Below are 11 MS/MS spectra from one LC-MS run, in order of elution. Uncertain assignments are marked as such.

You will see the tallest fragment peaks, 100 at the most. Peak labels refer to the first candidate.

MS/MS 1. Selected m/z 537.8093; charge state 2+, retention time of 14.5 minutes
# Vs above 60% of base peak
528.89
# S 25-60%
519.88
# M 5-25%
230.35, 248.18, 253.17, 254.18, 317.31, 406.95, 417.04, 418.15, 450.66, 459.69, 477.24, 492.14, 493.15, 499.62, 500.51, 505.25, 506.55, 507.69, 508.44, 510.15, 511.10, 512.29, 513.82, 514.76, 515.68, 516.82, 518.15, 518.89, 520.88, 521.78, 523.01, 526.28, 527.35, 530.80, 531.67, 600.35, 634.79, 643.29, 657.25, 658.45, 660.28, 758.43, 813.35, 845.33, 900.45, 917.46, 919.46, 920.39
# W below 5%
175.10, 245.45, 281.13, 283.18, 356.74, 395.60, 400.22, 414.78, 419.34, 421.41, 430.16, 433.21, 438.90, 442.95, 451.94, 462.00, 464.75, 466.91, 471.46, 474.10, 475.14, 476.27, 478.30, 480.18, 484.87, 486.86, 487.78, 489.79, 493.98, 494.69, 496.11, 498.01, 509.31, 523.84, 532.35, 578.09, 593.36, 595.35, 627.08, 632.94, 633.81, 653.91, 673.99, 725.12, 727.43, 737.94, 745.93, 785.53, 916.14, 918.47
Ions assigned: p-H2O^2 528.89, b5 643.29, y7 758.43, y5 600.35, b7 900.45, b2 418.15, b1 317.31, y1 175.10, b2-H2O 400.22
Match: [+229.1629]-STGPAK[+42.0106]SR (likely)
Precursor neutral mass: 1073.604 Da

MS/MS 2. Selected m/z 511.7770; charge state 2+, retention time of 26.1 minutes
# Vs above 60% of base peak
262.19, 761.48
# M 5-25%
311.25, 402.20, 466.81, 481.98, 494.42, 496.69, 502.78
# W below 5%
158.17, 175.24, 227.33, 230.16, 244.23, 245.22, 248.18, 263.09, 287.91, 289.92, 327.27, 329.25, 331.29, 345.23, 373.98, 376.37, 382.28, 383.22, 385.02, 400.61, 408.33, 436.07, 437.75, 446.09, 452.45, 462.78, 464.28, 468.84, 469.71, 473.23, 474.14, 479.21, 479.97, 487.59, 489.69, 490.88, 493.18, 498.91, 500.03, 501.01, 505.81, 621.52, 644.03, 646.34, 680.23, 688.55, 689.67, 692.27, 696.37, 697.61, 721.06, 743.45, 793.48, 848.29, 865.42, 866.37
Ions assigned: b5 761.48, y2 262.19, p-H2O^2 502.78, y5^2 311.25, b2 402.20, y2-NH3 245.22, y5 621.52, b6 848.29, y1 175.24, b4 646.34
Match: [+229.1629]-TAPFDSR (likely)
Precursor neutral mass: 1021.539 Da

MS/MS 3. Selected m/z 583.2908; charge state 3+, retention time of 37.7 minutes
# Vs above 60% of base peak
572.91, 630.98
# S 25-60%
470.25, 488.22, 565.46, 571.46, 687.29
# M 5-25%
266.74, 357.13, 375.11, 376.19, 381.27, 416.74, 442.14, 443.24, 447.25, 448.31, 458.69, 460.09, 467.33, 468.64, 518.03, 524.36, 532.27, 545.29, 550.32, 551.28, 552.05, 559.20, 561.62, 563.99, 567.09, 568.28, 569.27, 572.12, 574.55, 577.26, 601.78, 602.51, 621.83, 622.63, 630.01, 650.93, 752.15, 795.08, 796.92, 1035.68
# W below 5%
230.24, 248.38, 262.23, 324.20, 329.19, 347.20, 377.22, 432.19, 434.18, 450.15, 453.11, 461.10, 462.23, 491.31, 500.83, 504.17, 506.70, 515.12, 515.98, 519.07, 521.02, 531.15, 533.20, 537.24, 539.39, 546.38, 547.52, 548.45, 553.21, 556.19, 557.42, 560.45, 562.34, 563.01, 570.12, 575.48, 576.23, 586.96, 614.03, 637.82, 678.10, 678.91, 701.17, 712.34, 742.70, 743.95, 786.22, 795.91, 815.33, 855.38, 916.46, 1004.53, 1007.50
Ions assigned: none made
Match: unknown
Precursor neutral mass: 1746.851 Da

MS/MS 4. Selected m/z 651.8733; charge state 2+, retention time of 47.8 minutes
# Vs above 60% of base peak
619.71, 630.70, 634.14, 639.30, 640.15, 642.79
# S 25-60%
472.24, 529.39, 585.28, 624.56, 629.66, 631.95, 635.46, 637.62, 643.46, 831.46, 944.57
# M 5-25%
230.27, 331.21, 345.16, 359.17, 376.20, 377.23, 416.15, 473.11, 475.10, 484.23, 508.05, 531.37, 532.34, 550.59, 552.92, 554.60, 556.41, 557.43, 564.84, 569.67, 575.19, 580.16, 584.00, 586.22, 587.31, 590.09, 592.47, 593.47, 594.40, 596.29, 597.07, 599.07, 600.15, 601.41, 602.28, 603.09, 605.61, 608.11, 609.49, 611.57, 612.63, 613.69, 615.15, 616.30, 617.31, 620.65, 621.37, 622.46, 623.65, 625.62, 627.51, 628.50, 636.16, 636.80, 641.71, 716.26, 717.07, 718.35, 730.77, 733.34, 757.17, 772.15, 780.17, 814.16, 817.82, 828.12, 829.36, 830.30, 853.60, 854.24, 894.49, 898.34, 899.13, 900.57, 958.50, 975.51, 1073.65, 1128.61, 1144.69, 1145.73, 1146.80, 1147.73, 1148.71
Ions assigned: p-H2O^2 642.79, b3 585.28, y7 944.57, y6 831.46, b2 472.24, y5 718.35, b6 958.50, b1 359.17, a3 557.43, b7 1128.61, b3 M+1 586.22, a1 331.21, y4 587.31, b2 M+1 473.11, y2 345.16
Match: [+229.1629]-ELLMNQK[+42.0106]R (very likely)
Precursor error: -0.6 ppm; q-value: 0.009; Species: Homo sapiens; Precursor neutral mass: 1301.732 Da

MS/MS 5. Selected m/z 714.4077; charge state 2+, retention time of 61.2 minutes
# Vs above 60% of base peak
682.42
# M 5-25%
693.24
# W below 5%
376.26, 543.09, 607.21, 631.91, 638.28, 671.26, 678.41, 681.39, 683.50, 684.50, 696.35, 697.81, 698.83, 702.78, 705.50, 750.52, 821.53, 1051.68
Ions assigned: y5 821.53, b3 607.21, y4 750.52, p-H2O^2 705.50, b4 678.41, y1 376.26
Match: [+229.1629]-M[+15.9949]MVAGFK[+42.0106]K[+229.1629] (very likely); else [+229.1629]-MM[+15.9949]VAGFK[+42.0106]K[+229.1629] (long shot)
Precursor error: -5.2 ppm; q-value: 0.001; Species: Homo sapiens; Precursor neutral mass: 1426.801 Da

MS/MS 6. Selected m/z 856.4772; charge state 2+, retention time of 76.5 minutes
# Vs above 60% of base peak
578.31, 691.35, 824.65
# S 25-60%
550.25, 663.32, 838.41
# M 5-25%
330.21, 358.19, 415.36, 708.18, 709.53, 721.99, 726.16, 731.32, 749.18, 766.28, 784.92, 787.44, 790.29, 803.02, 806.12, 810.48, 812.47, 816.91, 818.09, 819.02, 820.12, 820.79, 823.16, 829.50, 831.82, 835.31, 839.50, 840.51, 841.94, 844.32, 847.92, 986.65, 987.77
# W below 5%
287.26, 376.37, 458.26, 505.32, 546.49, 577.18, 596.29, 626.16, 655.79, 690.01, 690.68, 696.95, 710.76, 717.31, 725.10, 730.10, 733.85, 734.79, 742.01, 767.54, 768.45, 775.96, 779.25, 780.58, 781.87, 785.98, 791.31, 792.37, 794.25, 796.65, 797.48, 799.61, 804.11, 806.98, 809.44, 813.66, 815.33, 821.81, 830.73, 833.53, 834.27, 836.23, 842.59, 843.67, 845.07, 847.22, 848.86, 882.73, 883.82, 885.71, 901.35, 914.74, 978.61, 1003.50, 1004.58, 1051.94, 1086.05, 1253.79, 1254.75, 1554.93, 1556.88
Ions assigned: y3-H2O 691.35, y3 709.53, y1-H2O 358.19, y4 810.48, b5 787.44, y1 376.37, b7 1003.50, y2-H2O 505.32
Match: [+229.1629]-FLSLPDTWM[+15.9949]K[+229.1629] (long shot)
Precursor neutral mass: 1710.940 Da

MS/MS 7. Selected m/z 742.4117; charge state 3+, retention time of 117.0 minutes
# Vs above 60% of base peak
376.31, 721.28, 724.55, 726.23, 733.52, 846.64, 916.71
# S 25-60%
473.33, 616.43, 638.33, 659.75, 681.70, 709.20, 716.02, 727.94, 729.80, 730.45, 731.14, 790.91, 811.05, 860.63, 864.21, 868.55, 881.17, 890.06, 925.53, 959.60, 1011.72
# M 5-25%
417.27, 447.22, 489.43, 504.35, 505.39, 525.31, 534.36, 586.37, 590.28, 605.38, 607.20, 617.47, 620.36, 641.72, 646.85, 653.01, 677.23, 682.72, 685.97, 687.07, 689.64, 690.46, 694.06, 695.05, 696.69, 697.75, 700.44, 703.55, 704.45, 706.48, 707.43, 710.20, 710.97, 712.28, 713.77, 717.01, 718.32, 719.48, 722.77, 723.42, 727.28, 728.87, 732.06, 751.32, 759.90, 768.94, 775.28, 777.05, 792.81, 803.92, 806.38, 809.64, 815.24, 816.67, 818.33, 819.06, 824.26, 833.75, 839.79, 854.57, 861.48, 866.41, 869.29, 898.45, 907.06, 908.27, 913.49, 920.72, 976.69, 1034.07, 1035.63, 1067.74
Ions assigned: b13^2 846.64, y1 376.31, b15-H2O^2 916.71, b14^2 890.06, b12^2 811.05, b9^2 616.43, b15^2 or y15-H2O^2 925.53, y2 447.22, y3 534.36, y11^2 696.69, y4 605.38
Match: [+229.1629]-QFAEENGLLFLEASAK[+229.1629] (toss-up)
Precursor neutral mass: 2224.213 Da

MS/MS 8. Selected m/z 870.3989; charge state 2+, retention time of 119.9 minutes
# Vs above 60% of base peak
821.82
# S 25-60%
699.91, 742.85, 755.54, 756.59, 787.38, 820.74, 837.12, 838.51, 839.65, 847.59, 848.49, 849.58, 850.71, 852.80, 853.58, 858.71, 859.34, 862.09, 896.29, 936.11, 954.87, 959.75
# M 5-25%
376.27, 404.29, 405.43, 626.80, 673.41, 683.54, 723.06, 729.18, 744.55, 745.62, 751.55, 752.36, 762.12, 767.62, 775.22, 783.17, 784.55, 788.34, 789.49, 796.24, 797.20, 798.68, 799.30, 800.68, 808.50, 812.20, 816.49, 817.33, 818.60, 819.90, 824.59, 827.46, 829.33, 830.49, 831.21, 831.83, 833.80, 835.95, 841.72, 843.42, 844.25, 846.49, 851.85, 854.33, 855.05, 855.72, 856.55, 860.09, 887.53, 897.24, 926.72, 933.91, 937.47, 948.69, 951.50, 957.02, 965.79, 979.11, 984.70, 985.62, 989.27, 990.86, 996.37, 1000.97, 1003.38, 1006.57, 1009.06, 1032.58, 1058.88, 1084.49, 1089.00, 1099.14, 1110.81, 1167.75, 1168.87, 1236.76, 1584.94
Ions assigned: none made
Match: no confident match
Precursor neutral mass: 1738.783 Da

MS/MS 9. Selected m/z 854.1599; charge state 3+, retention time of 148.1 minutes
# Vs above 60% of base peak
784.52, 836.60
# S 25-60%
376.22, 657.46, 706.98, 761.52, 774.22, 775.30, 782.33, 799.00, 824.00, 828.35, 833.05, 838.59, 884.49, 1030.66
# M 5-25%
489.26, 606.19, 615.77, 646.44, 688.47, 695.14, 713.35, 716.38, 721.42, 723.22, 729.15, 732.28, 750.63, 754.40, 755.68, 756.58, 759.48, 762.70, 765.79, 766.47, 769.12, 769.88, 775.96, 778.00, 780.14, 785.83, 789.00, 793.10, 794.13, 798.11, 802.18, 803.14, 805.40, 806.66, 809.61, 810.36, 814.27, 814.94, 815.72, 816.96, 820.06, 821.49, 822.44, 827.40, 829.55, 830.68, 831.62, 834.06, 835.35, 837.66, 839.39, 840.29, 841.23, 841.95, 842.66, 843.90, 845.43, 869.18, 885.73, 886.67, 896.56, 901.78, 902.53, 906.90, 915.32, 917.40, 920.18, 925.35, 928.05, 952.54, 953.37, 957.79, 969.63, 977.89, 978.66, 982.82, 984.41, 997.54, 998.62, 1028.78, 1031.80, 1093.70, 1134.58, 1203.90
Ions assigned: none made
Match: no reliable match
Precursor neutral mass: 2559.458 Da

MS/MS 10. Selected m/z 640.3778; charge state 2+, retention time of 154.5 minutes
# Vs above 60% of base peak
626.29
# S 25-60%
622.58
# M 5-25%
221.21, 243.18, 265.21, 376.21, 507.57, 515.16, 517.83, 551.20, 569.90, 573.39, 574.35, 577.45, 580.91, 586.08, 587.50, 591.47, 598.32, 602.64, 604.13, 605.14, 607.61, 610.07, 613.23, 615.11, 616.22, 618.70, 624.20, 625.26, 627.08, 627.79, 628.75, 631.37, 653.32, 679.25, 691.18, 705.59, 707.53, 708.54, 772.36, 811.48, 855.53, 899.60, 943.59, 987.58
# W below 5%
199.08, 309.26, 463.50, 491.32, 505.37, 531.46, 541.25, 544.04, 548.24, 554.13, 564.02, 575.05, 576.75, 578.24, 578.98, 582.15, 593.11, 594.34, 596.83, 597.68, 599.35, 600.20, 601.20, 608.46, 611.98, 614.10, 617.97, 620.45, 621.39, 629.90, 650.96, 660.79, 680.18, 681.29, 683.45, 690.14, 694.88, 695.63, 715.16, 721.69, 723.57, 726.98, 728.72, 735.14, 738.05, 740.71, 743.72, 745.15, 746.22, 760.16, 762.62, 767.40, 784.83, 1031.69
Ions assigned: none made
Match: unidentified
Precursor neutral mass: 1278.741 Da

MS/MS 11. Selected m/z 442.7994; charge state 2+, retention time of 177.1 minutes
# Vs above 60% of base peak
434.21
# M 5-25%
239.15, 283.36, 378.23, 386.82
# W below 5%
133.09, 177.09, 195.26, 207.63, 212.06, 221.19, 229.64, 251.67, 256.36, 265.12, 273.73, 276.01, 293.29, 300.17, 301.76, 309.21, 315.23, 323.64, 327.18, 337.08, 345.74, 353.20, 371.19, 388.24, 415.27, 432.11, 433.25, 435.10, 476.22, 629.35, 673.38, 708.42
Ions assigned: none made
Match: unassigned
Precursor neutral mass: 883.584 Da

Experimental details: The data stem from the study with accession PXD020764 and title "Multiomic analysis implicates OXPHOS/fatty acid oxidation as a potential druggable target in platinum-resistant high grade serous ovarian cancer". Sample organism: Homo sapiens. Paired high grade serous ovarian cancer cell lines taken from three patients before and after acquiring platinum resistance were treated with carboplatin (8 and 24 hours) or vehicle, in biological triplicate, and profiled by multiomics to find pathways linked to resistance. These runs are the acetylome of the cell lines, multiplexed as six TMT-10plex groups, each with a pooled bridge channel. Cell lysates digested, acetyl-lysine peptides enriched with an antibody, TMT-10plex labelled with a pooled bridge channel, analysed by LC-MS/MS on an Orbitrap Fusion. The sample: material: cells; health: high grade serous ovarian cancer; extract: acetyl-lysine peptide enrichment (acetylome); multiplexed conditions: cell line pairs (platinum-sensitive and resistant), carboplatin 8 h, 24 h or vehicle, plus bridge channel. Digest: trypsin. The measurements used Orbitrap Fusion as the mass spectrometer and CID for fragmentation. Fragments were measured at unit resolution, so match them within 0.5 m/z.